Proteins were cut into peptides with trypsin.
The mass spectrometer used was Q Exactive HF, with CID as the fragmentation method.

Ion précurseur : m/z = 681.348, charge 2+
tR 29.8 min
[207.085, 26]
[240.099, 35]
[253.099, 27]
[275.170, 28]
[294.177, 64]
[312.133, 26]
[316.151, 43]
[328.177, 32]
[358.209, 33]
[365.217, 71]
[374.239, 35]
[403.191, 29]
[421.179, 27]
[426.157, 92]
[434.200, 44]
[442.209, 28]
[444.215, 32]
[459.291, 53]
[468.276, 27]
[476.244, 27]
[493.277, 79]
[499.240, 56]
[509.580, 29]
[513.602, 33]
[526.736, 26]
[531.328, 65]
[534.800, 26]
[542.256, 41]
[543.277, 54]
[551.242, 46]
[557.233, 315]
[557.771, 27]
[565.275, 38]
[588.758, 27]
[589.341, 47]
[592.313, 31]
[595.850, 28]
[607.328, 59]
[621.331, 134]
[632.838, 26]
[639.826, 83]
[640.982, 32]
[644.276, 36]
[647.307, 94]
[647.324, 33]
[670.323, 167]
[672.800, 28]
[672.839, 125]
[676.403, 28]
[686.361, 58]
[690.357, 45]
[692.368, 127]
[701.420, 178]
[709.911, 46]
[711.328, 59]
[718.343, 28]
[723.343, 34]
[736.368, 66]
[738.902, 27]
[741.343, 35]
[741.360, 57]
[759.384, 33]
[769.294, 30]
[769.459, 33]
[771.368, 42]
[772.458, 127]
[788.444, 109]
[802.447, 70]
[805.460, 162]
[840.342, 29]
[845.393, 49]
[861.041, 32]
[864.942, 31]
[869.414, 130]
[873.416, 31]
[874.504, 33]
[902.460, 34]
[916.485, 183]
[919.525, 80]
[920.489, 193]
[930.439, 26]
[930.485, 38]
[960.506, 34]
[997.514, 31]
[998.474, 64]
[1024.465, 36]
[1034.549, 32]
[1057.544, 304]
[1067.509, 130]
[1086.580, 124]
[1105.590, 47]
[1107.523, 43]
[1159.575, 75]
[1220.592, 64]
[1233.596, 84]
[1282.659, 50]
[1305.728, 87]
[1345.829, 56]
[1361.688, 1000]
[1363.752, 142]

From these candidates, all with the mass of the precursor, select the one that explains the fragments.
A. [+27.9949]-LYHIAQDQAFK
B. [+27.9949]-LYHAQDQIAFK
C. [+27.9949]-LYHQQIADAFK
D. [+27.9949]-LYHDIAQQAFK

Chosen: D ([+27.9949]-LYHDIAQQAFK). Count the b and y ions that match: 10 for A, 7 for B, 7 for C and 15 for D.

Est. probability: 85%
Labelled peaks: {"294.177": "y2", "365.217": "y3", "493.277": "y4", "621.331": "y5", "692.368": "y6", "805.460": "y7", "920.489": "y8", "1057.544": "y9", "1220.592": "y10", "442.209": "b3", "557.233": "b4", "670.323": "b5", "741.360": "b6", "869.414": "b7", "499.240": "b8++", "476.244": "y4-NH3", "788.444": "y7-NH3", "902.460": "y8-H2O", "723.343": "b6-H2O", "672.839": "prec-NH3++", "1361.688": "prec"}